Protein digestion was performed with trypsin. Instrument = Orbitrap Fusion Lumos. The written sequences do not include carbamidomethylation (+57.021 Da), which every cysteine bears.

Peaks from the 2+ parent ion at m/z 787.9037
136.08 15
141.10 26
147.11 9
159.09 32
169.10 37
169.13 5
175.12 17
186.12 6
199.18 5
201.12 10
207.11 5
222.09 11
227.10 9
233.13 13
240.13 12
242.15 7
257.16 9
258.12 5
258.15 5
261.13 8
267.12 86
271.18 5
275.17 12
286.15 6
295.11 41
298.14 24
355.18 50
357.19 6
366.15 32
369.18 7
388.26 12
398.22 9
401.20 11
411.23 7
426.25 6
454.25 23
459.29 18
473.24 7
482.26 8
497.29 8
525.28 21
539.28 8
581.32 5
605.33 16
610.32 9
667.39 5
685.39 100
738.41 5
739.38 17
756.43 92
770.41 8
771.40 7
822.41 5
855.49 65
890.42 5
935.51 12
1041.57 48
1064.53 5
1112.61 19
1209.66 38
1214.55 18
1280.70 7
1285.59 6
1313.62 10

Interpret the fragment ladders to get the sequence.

At charge 2+, a precursor m/z of 787.9037 gives a neutral mass of 1573.793 Da.

Stepping through the y ions from the C-terminus, beginning from water plus a proton (19.018):
y1 147.11: +128.09 = K
y2 275.17: +128.06 = Q
y3 388.26: +113.09 = L/I
y4 459.29: +71.03 = A
y6 685.39: +226.10 = a gap, perhaps E + P
y7 756.43: +71.04 = A
y8 855.49: +99.06 = V
y9 1041.57: +186.08 = W
y10 1112.61: +71.04 = A
y11 1209.66: +97.05 = P
y12 1280.70: +71.04 = A
The gap from the last y ion to the whole peptide (MH+) is 294.10, which corresponds to a gap, perhaps F + M(+15.99), or M + Y

Series: b; read from: N-terminus; start: a proton (1.007):
b2 295.11: +294.10 = a gap, perhaps F + M(+15.99), or M + Y
b3 366.15: +71.04 = A
b? 890.42: +524.27 = a gap of unknown composition

What the steps support is (294.10 Da)APAWVA(226.10 Da)ALQK; they leave the rest open. L = Leu or Ile.

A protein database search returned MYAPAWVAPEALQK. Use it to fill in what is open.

MY weighs 294.104, for the gap of 294.10.
PE weighs 226.095, for the gap of 226.10.
The peptide's calculated mass is 1573.796 Da.

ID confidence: 0.99
Assignments: 685.39 is y6 | 756.43 is y7 | 267.12 is a2 | 855.49 is y8 | 355.18 is int PAW | 1041.57 is y9 | 295.11 is b2 | 1209.66 is y11 | 169.10 is int AP | 159.09 is imm(W) | 366.15 is b3 | 141.10 is int AP-CO | 298.14 is int APE | 454.25 is int PAWV | 525.28 is int PAWVA | 1112.61 is y10 | 459.29 is y4 | 605.33 is y11++ | 136.08 is imm(Y) | 388.26 is y3 | 275.17 is y2 | 240.13 is int APA | 257.16 is y2-H2O | 147.11 is y1 | 227.10 is int PE | 539.28 is int PEALQ | 369.18 is int APEA | 242.15 is int LQ | 411.23 is int PEAL | 1280.70 is y12 | 286.15 is int WV | 357.19 is int AWV | 258.15 is y2-NH3 | 738.41 is y7-H2O | 890.42 is b8